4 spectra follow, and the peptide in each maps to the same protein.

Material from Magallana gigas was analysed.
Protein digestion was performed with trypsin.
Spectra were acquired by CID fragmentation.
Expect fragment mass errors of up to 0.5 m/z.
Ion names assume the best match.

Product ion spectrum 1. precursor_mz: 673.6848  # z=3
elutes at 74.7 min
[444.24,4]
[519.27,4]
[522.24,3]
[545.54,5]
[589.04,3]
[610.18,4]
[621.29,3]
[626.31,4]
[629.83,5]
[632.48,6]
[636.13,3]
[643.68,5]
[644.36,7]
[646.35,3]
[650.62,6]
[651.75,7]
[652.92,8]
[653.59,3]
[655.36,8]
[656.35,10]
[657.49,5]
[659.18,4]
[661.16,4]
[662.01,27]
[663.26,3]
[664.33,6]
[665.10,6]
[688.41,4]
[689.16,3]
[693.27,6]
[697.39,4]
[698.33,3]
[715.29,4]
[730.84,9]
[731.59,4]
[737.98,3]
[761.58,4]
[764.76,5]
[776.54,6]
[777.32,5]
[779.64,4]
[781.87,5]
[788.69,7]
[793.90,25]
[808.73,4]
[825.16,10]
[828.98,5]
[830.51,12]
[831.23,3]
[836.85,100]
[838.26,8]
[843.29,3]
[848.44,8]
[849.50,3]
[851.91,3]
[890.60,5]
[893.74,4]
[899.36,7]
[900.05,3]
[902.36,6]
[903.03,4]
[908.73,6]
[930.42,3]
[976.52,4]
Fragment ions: 519.27 is y5, 632.48 is y6, 848.44 is y8, 976.52 is y9, 652.92 is y12++, 838.26 is y16++, 444.24 is b4, 644.36 is b6, 715.29 is b7, 930.42 is b9, 830.51 is y8-H2O, 849.50 is y8 iso1
Ranking: {"NTEVTVASQLQSELDSLGK": 0.99}

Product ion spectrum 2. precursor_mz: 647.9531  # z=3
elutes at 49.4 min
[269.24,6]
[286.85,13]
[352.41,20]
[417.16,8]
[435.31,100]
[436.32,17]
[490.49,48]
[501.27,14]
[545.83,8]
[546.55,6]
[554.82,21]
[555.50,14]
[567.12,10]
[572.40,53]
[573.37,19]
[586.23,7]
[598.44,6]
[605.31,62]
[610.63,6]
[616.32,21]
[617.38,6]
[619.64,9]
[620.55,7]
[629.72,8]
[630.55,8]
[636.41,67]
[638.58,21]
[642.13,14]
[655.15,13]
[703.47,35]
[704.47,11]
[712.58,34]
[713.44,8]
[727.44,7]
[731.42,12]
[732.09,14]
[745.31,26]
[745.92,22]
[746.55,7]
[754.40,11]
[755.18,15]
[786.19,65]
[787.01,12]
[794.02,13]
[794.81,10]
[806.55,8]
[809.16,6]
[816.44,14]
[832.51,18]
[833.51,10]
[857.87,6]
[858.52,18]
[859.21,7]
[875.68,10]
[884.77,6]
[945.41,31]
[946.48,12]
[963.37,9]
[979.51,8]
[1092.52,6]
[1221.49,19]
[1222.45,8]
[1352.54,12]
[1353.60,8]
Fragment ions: 435.31 is y3, 572.40 is y4, 286.85 is y4++, 703.47 is y5, 352.41 is y5++, 832.51 is y6, 979.51 is y7, 490.49 is y7++, 554.82 is y8++, 619.64 is y9++, 655.15 is y10++, 712.58 is y11++, 786.19 is y12++, 567.12 is y13+++, 586.23 is y14+++, 605.31 is y15+++, 963.37 is b9, 754.40 is b13++, 884.77 is b15++, 545.83 is y8-H2O++, 501.27 is b5-H2O, 616.32 is b6-H2O, 816.44 is b8-H2O, 945.41 is b9-H2O, 1092.52 is b10-H2O, 745.31 is b13-H2O++, 794.02 is b14-H2O++, 875.68 is b15-H2O++, 642.13 is precursor-H2O+++, 436.32 is y3 iso1, 573.37 is y4 iso1, 704.47 is y5 iso1, 833.51 is y6 iso1, 946.48 is b9-H2O iso1
Ranking: {"EGGKFDAEEFEMHPYR": 0.99}

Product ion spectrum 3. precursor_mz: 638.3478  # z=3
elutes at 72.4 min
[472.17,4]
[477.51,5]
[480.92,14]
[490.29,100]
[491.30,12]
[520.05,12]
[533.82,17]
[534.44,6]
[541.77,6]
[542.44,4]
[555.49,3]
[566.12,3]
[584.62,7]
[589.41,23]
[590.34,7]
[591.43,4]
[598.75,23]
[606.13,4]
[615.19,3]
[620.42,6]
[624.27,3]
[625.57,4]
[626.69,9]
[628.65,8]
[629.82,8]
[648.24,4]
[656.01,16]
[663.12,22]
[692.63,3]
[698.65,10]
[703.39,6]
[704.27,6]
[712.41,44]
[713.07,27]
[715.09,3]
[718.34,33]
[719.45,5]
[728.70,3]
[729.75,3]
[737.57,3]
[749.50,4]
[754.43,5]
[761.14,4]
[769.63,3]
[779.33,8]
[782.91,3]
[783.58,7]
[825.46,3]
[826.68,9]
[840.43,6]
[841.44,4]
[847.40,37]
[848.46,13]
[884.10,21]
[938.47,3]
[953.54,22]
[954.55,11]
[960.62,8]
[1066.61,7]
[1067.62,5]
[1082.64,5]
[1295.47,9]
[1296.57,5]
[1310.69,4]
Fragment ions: 490.29 is y4, 589.41 is y5, 718.34 is y6, 847.40 is y7, 960.62 is y8, 480.92 is y8++, 555.49 is b5, 783.58 is b7, 840.43 is b8, 953.54 is b9, 477.51 is b9++, 1066.61 is b10, 533.82 is b10++, 598.75 is b11++, 663.12 is b12++, 712.41 is b13++, 761.14 is b14++, 826.68 is b15++, 884.10 is b16++, 491.30 is y4 iso1, 590.34 is y5 iso1, 719.45 is y6 iso1, 841.44 is b8 iso1, 848.46 is y7 iso1, 954.55 is b9 iso1, 1067.62 is b10 iso1
Ranking: {"LKAIEDLGLLEEVPMDK": 0.99}

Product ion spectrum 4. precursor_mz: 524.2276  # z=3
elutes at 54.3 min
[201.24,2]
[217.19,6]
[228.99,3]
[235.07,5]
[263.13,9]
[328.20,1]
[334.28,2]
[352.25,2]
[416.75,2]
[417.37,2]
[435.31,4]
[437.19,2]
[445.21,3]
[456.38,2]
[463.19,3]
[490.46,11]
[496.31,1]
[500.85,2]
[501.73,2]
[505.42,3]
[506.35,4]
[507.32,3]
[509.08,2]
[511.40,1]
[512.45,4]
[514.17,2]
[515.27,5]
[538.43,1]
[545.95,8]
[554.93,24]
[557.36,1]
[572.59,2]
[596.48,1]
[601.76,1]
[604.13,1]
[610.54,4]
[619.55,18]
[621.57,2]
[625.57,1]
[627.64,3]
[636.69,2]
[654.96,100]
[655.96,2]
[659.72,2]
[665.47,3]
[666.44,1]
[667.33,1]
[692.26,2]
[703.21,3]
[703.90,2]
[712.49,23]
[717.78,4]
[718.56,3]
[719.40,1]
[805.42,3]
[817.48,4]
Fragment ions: 435.31 is y3, 352.25 is y5++, 490.46 is y7++, 554.93 is y8++, 619.55 is y9++, 654.96 is y10++, 712.49 is y11++, 263.13 is b2, 463.19 is b4, 545.95 is y8-H2O++, 445.21 is b4-H2O, 235.07 is a2
Ranking: {"FDAEEFEMHPYR": 0.99}

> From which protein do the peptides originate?
Alpha-aminoadipic semialdehyde synthase, mitochondrial (CGI_10022642, K1Q1Q9).

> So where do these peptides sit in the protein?
EGGKFDAEEFEMHPYR (230-245), FDAEEFEMHPYR (234-245), NTEVTVASQLQSELDSLGK (486-504), LKAIEDLGLLEEVPMDK (775-791).

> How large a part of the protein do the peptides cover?
Covered: 52 of 906 residues = 6%.